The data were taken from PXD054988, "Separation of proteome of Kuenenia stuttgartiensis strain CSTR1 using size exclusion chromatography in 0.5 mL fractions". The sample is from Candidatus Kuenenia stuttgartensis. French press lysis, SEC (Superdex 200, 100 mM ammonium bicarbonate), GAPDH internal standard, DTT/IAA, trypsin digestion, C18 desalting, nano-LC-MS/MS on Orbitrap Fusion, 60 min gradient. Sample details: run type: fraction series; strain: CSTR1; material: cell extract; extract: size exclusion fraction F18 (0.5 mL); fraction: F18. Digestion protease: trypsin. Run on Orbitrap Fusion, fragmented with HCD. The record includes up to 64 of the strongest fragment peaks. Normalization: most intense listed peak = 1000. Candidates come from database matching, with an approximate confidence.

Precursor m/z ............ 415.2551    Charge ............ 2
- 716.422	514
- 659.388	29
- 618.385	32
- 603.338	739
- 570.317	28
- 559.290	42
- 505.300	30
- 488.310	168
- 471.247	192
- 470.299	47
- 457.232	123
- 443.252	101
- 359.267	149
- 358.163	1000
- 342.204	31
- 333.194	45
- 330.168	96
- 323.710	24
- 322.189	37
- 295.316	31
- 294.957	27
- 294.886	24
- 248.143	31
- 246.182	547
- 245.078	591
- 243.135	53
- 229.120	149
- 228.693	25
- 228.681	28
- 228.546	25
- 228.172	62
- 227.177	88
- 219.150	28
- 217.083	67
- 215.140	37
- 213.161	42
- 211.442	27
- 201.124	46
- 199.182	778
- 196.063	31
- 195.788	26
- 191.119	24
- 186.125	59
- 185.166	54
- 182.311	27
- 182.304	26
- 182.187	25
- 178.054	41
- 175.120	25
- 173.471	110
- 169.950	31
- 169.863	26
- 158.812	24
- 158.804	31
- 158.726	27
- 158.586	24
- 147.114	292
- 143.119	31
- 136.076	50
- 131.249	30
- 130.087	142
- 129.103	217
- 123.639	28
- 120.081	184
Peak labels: y1 +K 147.11; y2 +V 246.18; y3 +I 359.27; y4 +E 488.31; y5 +D 603.34; y6 +I 716.42; b2 +II 227.18; b3 +D 342.20; b4 +E 471.25; y1-H2O 129.10; y1-NH3 130.09; y2-H2O 228.17; y4-H2O 470.30; a2 199.18; a4 443.25; int. IV-CO 185.17; int. ID-CO 201.12; int. IV 213.16; int. EI-CO 215.14; int. DE-CO 217.08; int. ID 229.12; int. EI 243.14; int. DE 245.08; int. IDE 358.16; int. DEIV 457.23
Potential peptides:
#1 IIDEIVK (confidence 65%)
#2 LLDELVK (confidence 30%)
These differ only by I and L, which have the same mass.